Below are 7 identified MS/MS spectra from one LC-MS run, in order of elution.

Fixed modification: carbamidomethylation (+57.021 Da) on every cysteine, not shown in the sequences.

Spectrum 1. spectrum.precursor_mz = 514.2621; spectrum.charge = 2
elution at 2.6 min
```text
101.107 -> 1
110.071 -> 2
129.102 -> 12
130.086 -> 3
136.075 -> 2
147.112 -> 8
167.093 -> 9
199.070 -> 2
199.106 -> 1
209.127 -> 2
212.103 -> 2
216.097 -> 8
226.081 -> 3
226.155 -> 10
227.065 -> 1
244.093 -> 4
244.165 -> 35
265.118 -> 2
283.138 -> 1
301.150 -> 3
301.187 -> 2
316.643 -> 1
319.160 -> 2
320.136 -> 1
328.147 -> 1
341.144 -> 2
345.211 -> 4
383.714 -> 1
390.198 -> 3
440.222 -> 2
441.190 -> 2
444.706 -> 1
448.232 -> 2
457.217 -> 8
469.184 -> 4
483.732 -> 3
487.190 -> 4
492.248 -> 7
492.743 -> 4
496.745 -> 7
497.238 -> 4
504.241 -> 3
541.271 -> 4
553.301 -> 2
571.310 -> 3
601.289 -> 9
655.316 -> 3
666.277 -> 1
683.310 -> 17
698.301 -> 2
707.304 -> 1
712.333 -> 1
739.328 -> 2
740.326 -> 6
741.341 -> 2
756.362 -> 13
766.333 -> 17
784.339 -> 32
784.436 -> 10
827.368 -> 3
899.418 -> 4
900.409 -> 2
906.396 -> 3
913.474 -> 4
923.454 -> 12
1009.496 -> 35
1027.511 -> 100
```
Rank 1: NEGRPETPK (99%)
Precursor error: +0.2 ppm | Bonds covered: 6 of 8 | Residues the ladder does not order: G3-R4, P5-E6
Marked peaks: 101.107 imm K; 129.102 y1-H2O; 130.086 y1-NH3; 147.112 y1; 216.097 a2; 226.081 b2-H2O; 226.155 y2-H2O; 227.065 b2-NH3; 244.093 b2; 244.165 y2; 345.211 y3; 383.714 y7-H2O++; 440.222 internal-EGRP; 448.232 y8-H2O++; 457.217 b4; 553.301 y5-H2O; 571.310 y5; 655.316 a6; 666.277 b6-NH3; 683.310 b6; 784.436 y7; 913.474 y8; 1027.511 p

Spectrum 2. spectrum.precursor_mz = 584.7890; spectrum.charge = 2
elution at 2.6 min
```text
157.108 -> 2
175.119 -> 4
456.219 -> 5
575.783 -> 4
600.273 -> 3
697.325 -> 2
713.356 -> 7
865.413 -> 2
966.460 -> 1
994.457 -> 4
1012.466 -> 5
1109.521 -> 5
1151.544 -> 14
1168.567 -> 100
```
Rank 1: RPSDSGPPAER (99%)
Precursor error: +0.2 ppm | Bonds covered: 6 of 10 | Residues the ladder does not order: P2-D4, S5-G6, P8-A9
Marked peaks: 157.108 y1-H2O; 175.119 y1; 456.219 b4; 575.783 p-H2O++; 600.273 b6; 697.325 b7; 713.356 y7; 865.413 b9; 966.460 a10; 994.457 b10; 1012.466 y10; 1168.567 p

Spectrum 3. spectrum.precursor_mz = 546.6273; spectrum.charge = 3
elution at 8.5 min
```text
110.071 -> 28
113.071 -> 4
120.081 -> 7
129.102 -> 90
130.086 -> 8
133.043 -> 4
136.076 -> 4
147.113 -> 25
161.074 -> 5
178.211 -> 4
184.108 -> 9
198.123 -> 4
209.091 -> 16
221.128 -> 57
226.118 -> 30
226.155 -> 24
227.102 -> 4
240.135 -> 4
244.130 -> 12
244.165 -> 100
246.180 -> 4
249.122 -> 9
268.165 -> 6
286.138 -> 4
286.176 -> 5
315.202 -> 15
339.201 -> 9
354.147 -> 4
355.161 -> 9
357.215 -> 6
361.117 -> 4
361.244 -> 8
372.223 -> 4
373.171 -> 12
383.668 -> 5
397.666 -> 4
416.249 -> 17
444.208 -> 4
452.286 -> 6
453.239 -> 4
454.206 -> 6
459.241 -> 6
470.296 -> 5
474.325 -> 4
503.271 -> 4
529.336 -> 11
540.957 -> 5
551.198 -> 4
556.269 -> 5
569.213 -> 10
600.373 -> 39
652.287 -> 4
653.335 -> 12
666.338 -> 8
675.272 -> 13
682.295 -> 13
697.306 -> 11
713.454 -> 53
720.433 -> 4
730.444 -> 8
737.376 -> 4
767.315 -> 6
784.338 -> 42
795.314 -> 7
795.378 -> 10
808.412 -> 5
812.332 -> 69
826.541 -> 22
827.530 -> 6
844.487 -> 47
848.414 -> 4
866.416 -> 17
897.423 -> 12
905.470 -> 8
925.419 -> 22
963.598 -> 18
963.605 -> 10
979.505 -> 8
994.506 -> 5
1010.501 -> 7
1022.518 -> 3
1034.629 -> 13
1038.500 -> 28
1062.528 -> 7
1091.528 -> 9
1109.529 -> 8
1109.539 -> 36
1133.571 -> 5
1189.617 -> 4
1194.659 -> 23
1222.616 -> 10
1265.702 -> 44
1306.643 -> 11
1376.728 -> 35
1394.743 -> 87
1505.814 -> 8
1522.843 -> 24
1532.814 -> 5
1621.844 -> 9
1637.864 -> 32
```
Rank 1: DKEACAHLLAITAPK (99%)
Precursor error: -0.4 ppm | Bonds covered: 14 of 14 | Residues the ladder does not order: none
Marked peaks: 110.071 imm H; 129.102 y1-H2O; 130.086 y1-NH3; 133.043 imm C(cam); 147.113 y1; 226.118 b2-H2O; 226.155 y2-H2O; 227.102 b2-NH3; 244.130 b2; 244.165 y2; 268.165 internal-AIT-H2O; 286.176 internal-AIT; 315.202 y3; 355.161 b3-H2O; 357.215 internal-AITA; 361.117 internal-EAC; 373.171 b3; 397.666 b7-H2O++; 416.249 y4; 444.208 b4; 454.206 b8-H2O++; 529.336 y5; 540.957 p-NH3+++; 600.373 y6; 653.335 b12-H2O++; 675.272 b6; 713.454 y7; 737.376 b14-H2O++; 784.338 a7; 795.314 b7-NH3; 812.332 b7; 826.541 y8; 897.423 a8; 925.419 b8; 963.598 y9; 1010.501 a9; 1034.629 y10; 1038.500 b9; 1091.528 b10-H2O; 1109.539 b10; 1194.659 y11; 1222.616 b11; 1265.702 y12; 1306.643 b12-NH3; 1376.728 y13-H2O; 1394.743 y13; 1505.814 y14-NH3; 1522.843 y14; 1637.864 p

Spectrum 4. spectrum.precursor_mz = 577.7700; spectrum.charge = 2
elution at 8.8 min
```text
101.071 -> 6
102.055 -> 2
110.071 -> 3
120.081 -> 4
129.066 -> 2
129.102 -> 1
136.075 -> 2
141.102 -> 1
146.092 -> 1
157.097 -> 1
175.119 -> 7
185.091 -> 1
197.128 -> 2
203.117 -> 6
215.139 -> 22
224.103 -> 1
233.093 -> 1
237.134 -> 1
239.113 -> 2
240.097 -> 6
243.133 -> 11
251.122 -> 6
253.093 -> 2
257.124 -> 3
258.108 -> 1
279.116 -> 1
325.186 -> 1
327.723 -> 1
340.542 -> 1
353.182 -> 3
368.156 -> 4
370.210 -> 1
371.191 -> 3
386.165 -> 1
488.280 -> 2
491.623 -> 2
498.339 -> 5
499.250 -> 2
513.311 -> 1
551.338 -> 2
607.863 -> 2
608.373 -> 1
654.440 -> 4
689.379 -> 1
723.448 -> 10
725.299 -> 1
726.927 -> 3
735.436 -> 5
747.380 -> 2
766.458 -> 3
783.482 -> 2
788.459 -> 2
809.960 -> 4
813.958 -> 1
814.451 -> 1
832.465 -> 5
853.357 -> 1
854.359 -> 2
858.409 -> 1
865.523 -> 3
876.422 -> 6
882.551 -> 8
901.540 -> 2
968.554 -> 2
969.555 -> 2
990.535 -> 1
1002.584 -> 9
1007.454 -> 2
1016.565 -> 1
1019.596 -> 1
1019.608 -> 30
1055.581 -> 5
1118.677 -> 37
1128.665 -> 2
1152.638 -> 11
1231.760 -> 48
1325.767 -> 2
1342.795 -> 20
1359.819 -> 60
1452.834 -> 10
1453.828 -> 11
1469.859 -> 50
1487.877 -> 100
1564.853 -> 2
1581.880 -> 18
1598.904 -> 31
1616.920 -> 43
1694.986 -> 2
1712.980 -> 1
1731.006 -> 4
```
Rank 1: FMECVNLNK (90%)
Precursor error: -0.5 ppm | Bonds covered: 4 of 8 | Residues the ladder does not order: C4-V5, N6-K9
Marked peaks: 102.055 imm E; 120.081 imm F; 129.102 y1-H2O; 251.122 a2; 279.116 b2; 488.280 y4; 747.380 y6; 858.409 y7-H2O; 876.422 y7; 1007.454 y8

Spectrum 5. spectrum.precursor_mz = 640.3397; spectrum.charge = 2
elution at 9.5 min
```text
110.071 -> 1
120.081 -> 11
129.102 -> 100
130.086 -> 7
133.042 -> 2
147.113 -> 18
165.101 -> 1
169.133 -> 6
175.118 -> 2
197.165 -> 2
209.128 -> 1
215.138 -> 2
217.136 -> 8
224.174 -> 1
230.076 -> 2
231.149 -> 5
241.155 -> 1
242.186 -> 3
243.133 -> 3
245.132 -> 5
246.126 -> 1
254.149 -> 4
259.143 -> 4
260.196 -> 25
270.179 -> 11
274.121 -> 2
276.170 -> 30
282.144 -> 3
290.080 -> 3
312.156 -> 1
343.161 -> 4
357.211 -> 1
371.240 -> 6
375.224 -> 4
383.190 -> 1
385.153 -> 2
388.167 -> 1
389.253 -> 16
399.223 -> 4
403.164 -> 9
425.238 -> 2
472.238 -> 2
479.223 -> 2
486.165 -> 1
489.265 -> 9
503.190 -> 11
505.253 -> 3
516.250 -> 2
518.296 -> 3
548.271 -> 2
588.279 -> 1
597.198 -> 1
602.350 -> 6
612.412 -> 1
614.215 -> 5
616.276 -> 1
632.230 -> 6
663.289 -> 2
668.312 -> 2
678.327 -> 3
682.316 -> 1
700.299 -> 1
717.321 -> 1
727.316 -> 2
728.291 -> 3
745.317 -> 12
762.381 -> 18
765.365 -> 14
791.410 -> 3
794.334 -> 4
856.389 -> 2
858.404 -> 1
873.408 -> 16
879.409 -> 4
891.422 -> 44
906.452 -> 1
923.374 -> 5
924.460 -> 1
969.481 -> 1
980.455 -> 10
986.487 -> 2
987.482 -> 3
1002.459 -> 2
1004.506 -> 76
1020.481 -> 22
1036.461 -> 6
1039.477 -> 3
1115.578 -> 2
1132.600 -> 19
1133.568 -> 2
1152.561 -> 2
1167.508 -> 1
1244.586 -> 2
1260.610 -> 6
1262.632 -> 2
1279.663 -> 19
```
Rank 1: FKIECLNDIK (99%)
Precursor error: +0.5 ppm | Bonds covered: 9 of 9 | Residues the ladder does not order: none
Marked peaks: 120.081 imm F; 129.102 y1-H2O; 130.086 y1-NH3; 133.042 imm C(cam); 147.113 y1; 215.138 internal-IE-CO; 230.076 internal-ND; 242.186 y2-H2O; 243.133 internal-IE; 246.126 internal-CL-CO; 259.143 b2-NH3; 260.196 y2; 274.121 internal-CL; 276.170 b2; 290.080 internal-EC; 343.161 internal-LND; 357.211 y3-H2O; 371.240 b3-H2O; 375.224 y3; 385.153 internal-IEC-H2O; 388.167 internal-CLN; 389.253 b3; 403.164 internal-IEC; 472.238 y4-NH3; 489.265 y4; 503.190 internal-CLND; 516.250 internal-IECL; 518.296 b4; 602.350 y5; 678.327 b5; 762.381 y6; 791.410 b6; 873.408 y7-H2O; 891.422 y7; 986.487 y8-H2O; 987.482 y8-NH3; 1004.506 y8; 1020.481 b8; 1115.578 y9-NH3; 1132.600 y9; 1133.568 b9; 1279.663 p

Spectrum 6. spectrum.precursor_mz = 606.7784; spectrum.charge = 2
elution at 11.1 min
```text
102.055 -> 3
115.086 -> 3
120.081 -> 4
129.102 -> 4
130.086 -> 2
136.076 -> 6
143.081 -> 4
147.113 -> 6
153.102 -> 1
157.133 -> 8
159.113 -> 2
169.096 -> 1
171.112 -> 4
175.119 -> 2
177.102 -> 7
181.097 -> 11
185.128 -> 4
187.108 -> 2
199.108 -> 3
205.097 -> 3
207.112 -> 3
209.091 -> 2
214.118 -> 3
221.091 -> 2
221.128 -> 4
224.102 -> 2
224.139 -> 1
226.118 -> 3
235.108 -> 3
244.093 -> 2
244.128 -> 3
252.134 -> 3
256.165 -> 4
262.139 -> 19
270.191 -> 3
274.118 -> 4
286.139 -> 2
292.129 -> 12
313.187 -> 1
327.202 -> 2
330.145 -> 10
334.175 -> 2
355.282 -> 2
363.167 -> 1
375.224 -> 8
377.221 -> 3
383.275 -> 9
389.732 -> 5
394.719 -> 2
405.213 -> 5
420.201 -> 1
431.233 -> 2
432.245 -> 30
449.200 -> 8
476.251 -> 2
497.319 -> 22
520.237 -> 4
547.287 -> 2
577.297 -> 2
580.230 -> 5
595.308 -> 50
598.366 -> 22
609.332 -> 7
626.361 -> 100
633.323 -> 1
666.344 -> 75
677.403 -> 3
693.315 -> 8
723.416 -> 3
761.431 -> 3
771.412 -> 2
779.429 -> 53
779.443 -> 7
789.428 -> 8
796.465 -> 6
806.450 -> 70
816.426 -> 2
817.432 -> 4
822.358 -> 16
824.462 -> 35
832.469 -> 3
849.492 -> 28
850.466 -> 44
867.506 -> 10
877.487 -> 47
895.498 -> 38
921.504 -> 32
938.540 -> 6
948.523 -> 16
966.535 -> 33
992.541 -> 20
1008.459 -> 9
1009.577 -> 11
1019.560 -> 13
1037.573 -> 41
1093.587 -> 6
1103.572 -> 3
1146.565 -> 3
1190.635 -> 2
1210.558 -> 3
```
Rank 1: GFSVELCMNR (90%)
Precursor error: -0.4 ppm | Bonds covered: 7 of 9 | Residues the ladder does not order: G1-F2, M8-N9
Marked peaks: 102.055 imm E; 120.081 imm F; 175.119 y1; 177.102 a2; 205.097 b2; 274.118 b3-H2O; 292.129 b3; 420.201 y3; 520.237 b5; 580.230 y4; 633.323 b6; 693.315 y5; 822.358 y6; 1008.459 y8

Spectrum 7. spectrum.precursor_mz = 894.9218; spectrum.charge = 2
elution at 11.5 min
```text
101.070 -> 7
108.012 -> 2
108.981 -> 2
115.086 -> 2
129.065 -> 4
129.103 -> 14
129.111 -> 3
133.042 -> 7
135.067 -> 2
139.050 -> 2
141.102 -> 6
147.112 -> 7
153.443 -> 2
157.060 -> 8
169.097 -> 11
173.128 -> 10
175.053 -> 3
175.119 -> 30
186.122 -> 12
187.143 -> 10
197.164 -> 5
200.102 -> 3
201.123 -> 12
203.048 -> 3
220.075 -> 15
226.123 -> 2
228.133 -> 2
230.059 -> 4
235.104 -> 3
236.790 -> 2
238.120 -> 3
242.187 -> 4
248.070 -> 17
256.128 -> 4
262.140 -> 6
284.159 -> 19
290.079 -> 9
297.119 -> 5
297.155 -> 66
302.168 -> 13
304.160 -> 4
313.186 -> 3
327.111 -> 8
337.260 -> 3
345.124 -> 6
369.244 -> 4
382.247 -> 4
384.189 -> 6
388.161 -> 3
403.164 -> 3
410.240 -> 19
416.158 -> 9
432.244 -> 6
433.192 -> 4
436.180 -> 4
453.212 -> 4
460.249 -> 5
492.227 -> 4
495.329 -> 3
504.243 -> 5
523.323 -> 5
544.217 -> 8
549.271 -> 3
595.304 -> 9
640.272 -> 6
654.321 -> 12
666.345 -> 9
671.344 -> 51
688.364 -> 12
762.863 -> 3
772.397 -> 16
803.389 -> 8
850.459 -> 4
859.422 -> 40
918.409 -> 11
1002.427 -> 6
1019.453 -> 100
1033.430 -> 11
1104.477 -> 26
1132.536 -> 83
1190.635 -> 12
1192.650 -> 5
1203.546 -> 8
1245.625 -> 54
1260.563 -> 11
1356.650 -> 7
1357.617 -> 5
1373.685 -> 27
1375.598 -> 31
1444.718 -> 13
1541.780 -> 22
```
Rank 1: CSPAQLLCSTPNGLDR (99%)
Precursor error: -0.2 ppm | Bonds covered: 11 of 15 | Residues the ladder does not order: C1-S2, P11-N12, G13-D15
Marked peaks: 101.070 imm Q; 133.042 a1; 141.102 internal-PA-CO; 169.097 internal-PA; 175.119 y1; 200.102 internal-AQ; 220.075 a2; 230.059 b2-H2O; 238.120 internal-SPA-H2O; 248.070 b2; 256.128 internal-SPA; 297.155 internal-PAQ; 313.186 internal-AQL; 327.111 b3-H2O; 345.124 b3; 384.189 internal-SPAQ; 388.161 a4; 410.240 internal-PAQL; 416.158 b4; 460.249 y4; 523.323 internal-PAQLL; 544.217 b5; 640.272 b6-NH3; 654.321 y6-NH3; 671.344 y6; 772.397 y7; 859.422 y8; 1002.427 y9-NH3; 1019.453 y9; 1132.536 y10; 1245.625 y11; 1356.650 y12-NH3; 1373.685 y12; 1444.718 y13; 1541.780 y14

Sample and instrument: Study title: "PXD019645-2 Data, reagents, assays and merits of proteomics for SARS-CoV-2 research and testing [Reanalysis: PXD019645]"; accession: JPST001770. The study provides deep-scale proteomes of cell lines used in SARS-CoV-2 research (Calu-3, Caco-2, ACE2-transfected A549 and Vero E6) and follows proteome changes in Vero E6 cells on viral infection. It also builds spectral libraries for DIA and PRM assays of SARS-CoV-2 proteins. The enzyme used for digestion was trypsin. MS used: Orbitrap Fusion Lumos.